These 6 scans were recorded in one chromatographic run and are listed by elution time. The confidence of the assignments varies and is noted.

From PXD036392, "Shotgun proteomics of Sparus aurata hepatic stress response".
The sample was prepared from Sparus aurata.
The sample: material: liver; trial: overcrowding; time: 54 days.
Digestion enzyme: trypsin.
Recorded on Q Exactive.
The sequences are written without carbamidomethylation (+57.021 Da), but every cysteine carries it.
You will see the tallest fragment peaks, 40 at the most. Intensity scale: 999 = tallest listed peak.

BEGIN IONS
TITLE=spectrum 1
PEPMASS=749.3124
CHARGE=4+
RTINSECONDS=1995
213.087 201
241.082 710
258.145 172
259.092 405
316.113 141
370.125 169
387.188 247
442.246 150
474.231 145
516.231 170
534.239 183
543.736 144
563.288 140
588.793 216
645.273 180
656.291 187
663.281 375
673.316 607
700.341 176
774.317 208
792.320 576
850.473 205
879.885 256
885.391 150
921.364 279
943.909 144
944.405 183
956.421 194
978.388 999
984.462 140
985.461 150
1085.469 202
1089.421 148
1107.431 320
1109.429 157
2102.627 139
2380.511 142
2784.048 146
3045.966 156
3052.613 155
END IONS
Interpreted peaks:
ion	m/z
int. PD	213.09
int. EE-H2O	241.08
y2-H2O	258.15
int. EE	259.09
int. DEA	316.11
y3-H2O	387.19
y4-H2O	516.23
y4	534.24
y5-H2O	645.27
b6-NH3	656.29
y5	663.28
b6	673.32
y19(3+)	774.32
y6	792.32
b8	885.39
y7	921.36
b16(2+)	943.91
b16(2+)+i	944.41
y8	978.39
b9	984.46
b9+i	985.46
y9-H2O	1089.42
y9	1107.43
Top hit: KTDEAQPDVKEEEEEEEGEEEEEEK with an M+1 precursor
Certainty: 40%

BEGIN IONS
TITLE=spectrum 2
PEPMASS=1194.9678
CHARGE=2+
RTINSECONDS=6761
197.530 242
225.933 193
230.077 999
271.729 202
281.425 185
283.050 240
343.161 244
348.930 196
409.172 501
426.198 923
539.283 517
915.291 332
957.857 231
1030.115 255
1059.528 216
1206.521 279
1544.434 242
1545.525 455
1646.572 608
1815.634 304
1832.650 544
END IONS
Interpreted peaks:
ion	m/z
b2	230.08
b3	343.16
b4-H2O	426.20
b5-H2O	539.28
y9	915.29
y15	1545.53
y16	1646.57
y17-NH3	1815.63
y17	1832.65
Top hit: DNLTLWTSENQGDEGETGDGDN with a sodium ion in place of a proton (+21.982 Da) (unlocalised)
Certainty: 40%

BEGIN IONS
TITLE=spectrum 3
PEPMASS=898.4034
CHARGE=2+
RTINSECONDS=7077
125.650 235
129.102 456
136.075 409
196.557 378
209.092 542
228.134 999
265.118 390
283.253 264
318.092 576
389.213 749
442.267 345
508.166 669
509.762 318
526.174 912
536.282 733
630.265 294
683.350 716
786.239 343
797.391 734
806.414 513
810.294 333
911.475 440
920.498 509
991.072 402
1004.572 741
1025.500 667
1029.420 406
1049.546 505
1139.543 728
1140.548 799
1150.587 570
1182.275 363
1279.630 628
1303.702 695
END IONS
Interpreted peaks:
ion	m/z
y1-H2O	129.10
b2-H2O	209.09
int. SDD	318.09
y3	389.21
b5-H2O	526.17
y4	536.28
y5	683.35
y6	797.39
y8	1025.50
y9	1139.54
y9+i	1140.55
Top hit: EPSDDLNDLNFFNQK
Certainty: 90%

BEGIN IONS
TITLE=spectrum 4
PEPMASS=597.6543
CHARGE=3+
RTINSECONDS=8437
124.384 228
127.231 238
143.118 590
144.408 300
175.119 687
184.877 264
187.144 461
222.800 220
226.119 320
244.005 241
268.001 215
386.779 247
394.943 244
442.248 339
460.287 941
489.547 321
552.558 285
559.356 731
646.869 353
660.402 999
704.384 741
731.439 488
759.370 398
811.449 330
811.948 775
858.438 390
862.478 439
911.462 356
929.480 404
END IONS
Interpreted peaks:
ion	m/z
y1	175.12
int. PQ	226.12
y4	460.29
y5	559.36
y6	660.40
y7	731.44
b6	759.37
b7	858.44
y8	862.48
b8-H2O	911.46
b8	929.48
Top hit: [+27.9949]-KFTPQEVAMATVTALR
Certainty: 75%

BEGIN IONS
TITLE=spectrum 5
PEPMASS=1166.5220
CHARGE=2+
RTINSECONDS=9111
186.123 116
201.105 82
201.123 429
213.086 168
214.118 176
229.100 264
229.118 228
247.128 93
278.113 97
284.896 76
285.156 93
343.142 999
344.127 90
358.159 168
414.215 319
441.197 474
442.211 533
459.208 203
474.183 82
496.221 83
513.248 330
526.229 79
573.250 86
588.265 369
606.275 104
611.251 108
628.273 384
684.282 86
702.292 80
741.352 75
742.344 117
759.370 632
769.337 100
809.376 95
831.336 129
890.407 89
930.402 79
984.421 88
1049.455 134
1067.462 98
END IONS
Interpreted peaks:
ion	m/z
int. NV-CO	186.12
int. MP-CO	201.11
a2	201.12
int. NV	214.12
int. MP	229.10
b2	229.12
y2	247.13
int. YN	278.11
int. NVA	285.16
int. PMN	343.14
b3	358.16
b4-H2O	441.20
int. PMNV	442.21
b4	459.21
int. MPMN	474.18
int. PMNVA	513.25
int. TFYN	526.23
b5-H2O	588.27
b5	606.28
int. PMNVAD	628.27
y7-H2O	741.35
y7-NH3	742.34
y7	759.37
b6	769.34
y8	890.41
b8	984.42
b9-H2O	1067.46
Top hit: DIETFYNTTVEEMPMNVADL
Certainty: 90%

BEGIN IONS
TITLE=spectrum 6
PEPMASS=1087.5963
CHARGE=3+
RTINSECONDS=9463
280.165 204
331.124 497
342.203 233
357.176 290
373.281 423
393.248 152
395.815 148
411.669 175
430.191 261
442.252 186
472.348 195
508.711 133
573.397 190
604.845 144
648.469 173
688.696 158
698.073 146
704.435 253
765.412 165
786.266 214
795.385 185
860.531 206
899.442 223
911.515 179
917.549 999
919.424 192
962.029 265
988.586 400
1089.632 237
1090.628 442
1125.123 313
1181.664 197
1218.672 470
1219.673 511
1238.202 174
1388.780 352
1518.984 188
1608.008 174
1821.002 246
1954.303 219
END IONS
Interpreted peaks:
ion	m/z
b3	331.12
int. DLL	342.20
int. QDL	357.18
y3	373.28
y7-H2O(2+)	393.25
b4	430.19
y4	472.35
y5	573.40
y6	704.44
y8	860.53
b8	899.44
y9	917.55
y10	988.59
y11	1089.63
y22(2+)	1125.12
y23(2+)	1181.66
y12	1218.67
y12+i	1219.67
y24(2+)	1238.20
y14	1388.78
Top hit: SENVQDLLLLDVTPLSLGIETAGGVMTVLIK with a sodium ion in place of a proton (+21.982 Da); the site is not settled
Certainty: 90%